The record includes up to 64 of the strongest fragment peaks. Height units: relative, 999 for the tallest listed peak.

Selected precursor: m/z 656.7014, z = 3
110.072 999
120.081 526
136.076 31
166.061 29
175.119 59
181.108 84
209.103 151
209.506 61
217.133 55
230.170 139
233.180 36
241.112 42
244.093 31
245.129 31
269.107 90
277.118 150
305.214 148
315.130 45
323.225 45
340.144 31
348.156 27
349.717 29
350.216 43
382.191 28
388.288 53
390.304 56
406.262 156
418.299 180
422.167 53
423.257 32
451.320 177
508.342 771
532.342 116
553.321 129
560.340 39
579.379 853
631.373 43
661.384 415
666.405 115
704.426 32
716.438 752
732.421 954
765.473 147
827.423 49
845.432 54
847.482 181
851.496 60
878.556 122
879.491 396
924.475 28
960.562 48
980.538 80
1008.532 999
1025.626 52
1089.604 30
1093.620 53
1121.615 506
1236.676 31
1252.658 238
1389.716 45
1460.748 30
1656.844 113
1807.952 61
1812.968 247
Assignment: [+304.2071]-INEAFELMHAGK[+304.2071]
ID confidence: 99%
Modifications: a TMTpro tag on the N-terminus and a TMTpro tag on K12; Calculated monoisotopic mass: 1967.0796 Da; Precursor mass error: +1.4 ppm; Share of listed intensity explained: 82%; Backbone bonds with an ion: 11 of 11; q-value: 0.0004; Taxon: Python bivittatus; Observed mass: 1967.082 Da
Matched peaks:
110.072 999 immonium H
120.081 526 immonium F
136.076 31 ?
166.061 29 ?
175.119 59 ?
181.108 84 HA-CO internal
209.103 151 HA internal
209.506 61 ?
217.133 55 ?
230.170 139 ?
233.180 36 ?
241.112 42 MH-CO internal
244.093 31 NE internal
245.129 31 ?
269.107 90 MH internal
277.118 150 FE internal
305.214 148 tag ion
315.130 45 NEA internal
323.225 45 ?
340.144 31 MHA internal
348.156 27 EAF internal
349.717 29 ?
350.216 43 ?
382.191 28 LMH internal
388.288 53 ?
390.304 56 a1+
406.262 156 ?
418.299 180 b1+
422.167 53 ?
423.257 32 ?
451.320 177 y1+
508.342 771 y2+
532.342 116 b2+
553.321 129 ?
560.340 39 ?
579.379 853 y3+
631.373 43 ?
661.384 415 b3+
666.405 115 ?
704.426 32 a4+
716.438 752 y4+
732.421 954 b4+
765.473 147 ?
827.423 49 ?
845.432 54 ?
847.482 181 y5+
851.496 60 a5+
878.556 122 ?
879.491 396 b5+
924.475 28 ?
960.562 48 y6+
980.538 80 a6+
1008.532 999 b6+
1025.626 52 ?
1089.604 30 y7+
1093.620 53 a7+
1121.615 506 b7+
1236.676 31 y8+
1252.658 238 b8+
1389.716 45 b9+
1460.748 30 b10+
1656.844 113 ?
1807.952 61 ?
1812.968 247 ?

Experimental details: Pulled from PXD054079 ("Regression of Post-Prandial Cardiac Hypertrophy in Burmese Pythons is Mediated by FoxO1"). Source species: Python bivittatus. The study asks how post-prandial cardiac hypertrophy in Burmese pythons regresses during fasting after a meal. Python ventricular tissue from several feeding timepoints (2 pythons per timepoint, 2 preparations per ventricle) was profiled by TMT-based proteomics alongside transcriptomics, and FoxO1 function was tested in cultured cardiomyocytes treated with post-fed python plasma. Sample conditions: material: heart ventricle tissue; mixed: pooled feeding timepoints (TMT multiplex). Digestion: trypsin. The instrument used was Q Exactive HF-X. Where isotope peaks gave a fragment's charge, it was converted to its singly charged m/z.